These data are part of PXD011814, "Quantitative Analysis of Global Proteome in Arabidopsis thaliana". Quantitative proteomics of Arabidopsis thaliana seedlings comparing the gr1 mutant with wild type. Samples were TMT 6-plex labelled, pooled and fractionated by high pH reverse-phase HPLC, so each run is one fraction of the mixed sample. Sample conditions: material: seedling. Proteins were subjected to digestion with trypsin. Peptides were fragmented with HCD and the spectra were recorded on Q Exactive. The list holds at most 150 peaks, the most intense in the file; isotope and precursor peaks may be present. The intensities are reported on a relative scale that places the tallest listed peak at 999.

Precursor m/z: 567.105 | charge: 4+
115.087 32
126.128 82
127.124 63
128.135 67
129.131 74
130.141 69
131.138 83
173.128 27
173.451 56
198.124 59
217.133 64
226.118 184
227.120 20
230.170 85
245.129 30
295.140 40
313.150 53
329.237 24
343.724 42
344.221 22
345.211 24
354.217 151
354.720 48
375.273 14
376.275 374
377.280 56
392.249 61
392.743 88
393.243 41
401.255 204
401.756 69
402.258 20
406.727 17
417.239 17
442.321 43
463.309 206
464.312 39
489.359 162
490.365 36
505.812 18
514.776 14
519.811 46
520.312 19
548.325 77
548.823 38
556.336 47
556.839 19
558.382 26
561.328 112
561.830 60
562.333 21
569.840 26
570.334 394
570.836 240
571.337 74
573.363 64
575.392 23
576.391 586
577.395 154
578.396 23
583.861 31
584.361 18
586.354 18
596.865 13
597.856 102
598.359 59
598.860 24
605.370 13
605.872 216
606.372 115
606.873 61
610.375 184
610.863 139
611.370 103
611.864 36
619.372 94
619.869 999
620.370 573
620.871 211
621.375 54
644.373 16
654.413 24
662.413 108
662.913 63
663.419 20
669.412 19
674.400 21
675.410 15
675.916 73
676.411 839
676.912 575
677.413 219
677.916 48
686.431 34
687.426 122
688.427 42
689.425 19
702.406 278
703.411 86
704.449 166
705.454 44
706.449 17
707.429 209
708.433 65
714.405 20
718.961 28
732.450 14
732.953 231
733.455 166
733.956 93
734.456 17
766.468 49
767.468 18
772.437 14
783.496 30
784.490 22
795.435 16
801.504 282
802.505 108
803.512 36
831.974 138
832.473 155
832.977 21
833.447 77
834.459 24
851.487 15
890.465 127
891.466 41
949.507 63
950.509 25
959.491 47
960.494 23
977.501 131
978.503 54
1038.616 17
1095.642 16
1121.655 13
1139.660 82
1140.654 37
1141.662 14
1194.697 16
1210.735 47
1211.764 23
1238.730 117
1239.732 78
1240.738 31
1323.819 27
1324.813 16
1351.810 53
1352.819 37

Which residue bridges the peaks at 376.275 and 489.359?
gap=113.084; residue=leucine or isoleucine (L/I); residue mass=113.084

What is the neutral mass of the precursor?
It comes to 2264.391 Da, via (m/z − 1.00728) × 4.

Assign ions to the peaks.
376.275 → y1+ +K(+229.16)
489.359 → y2+ +L
576.391 → y3+ +S
704.449 → y4+ +Q
801.504 → y5+ +P
401.255 → y5++
586.354 → b3+ +(+229.16)-AER
406.727 → b5++ +PE
1038.616 → b7+ +LL
519.811 → b7++
1139.660 → b8+ +T
570.334 → b8++
1238.730 → b9+ +V
619.869 → b9++
1351.810 → b10+ +I
676.411 → b10++
732.953 → b11++ +L
558.382 → y3-H2O+
687.426 → y4-NH3+
343.724 → y4-H2O++
783.496 → y5-H2O+
392.249 → y5-H2O++
392.743 → y5-NH3++
718.961 → y11-NH3++
1121.655 → b8-H2O+
561.328 → b8-H2O++
610.863 → b9-H2O++
1210.735 → a9+
1323.819 → a10+
198.124 → int. PQ-CO
226.118 → int. PQ
295.140 → int. PQS-H2O
313.150 → int. PQS
230.170 → tag ion
126.128 → reporter ion
127.124 → reporter ion
128.135 → reporter ion
129.131 → reporter ion
130.141 → reporter ion
131.138 → reporter ion
227.120 → int. PQ M+1
377.280 → y1+ M+1
393.243 → y5-NH3++ M+1
401.756 → y5++ M+1
402.258 → y5++ M+2
490.365 → y2+ M+1
520.312 → b7++ M+1
561.830 → b8-H2O++ M+1
562.333 → b8-H2O++ M+2
570.836 → b8++ M+1
571.337 → b8++ M+2
577.395 → y3+ M+1
578.396 → y3+ M+2
620.370 → b9++ M+1
620.871 → b9++ M+2
621.375 → b9++ M+3
676.912 → b10++ M+1
677.413 → b10++ M+2
677.916 → b10++ M+3
688.427 → y4-NH3+ M+1
689.425 → y4-NH3+ M+2
705.454 → y4+ M+1
733.455 → b11++ M+1
733.956 → b11++ M+2
734.456 → b11++ M+3
802.505 → y5+ M+1
803.512 → y5+ M+2
1140.654 → b8+ M+1
1141.662 → b8+ M+2
1239.732 → b9+ M+1
1240.738 → b9+ M+2
1324.813 → a10+ M+1
1352.819 → b10+ M+1

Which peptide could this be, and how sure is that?
#1 (+229.16)-AERPELLTVILPQSLK(+229.16) (near certain, 99%)

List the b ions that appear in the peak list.
b3, b5, b7, b8, b9, b10 and b11.

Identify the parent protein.
(thale cress) hypothetical protein (AT9943_LOCUS9372, A0A7G2EHY1), residues 122 to 137; the same sequence is also encoded elsewhere (other genes: 5).

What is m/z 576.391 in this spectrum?
The identity of the m/z 576.391 peak is y3+: the last 3 residues (SLK), charge 1+.

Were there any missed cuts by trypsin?
There are none.